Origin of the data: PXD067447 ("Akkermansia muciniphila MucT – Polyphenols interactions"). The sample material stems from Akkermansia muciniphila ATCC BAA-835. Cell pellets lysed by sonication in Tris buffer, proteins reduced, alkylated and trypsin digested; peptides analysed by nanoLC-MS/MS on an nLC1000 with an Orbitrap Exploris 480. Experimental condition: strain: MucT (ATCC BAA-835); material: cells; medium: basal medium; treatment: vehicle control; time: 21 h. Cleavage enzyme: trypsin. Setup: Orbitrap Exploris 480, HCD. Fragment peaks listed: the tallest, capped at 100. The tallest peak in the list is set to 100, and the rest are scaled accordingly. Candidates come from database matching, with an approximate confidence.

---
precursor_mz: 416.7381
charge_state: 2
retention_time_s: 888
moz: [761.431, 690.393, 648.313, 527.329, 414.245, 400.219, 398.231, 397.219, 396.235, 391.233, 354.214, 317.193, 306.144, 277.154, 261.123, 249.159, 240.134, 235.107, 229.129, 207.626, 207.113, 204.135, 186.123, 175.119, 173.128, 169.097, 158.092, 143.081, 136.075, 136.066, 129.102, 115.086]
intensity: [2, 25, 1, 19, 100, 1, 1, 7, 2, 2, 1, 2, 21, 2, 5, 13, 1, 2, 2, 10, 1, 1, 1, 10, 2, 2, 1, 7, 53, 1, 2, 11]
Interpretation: AAYIPAAR 0.99
Monoisotopic mass: 831.4603 Da | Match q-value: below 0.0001 | Protein: Uncharacterized protein (Amuc_1731, B2UMJ3) | Location: 480-487 | Taxon: Akkermansia muciniphila | Residues the ladder does not order: none
Identified fragments: a(2) at 115.086, immonium Y at 136.075, b(2) at 143.081, y(1)-NH3 at 158.092, internal PA at 169.097, y(1) at 175.119, internal AY-CO at 207.113, y(4)^2+ at 207.626, y(2)-NH3 at 229.129, internal AY at 235.107, internal PAA at 240.134, internal YI-CO at 249.159, internal YI at 277.154, b(3) at 306.144, y(3) at 317.193, y(4)-H2O at 396.235, y(4)-NH3 at 397.219, y(4) at 414.245, y(5) at 527.329, y(6) at 690.393, y(7) at 761.431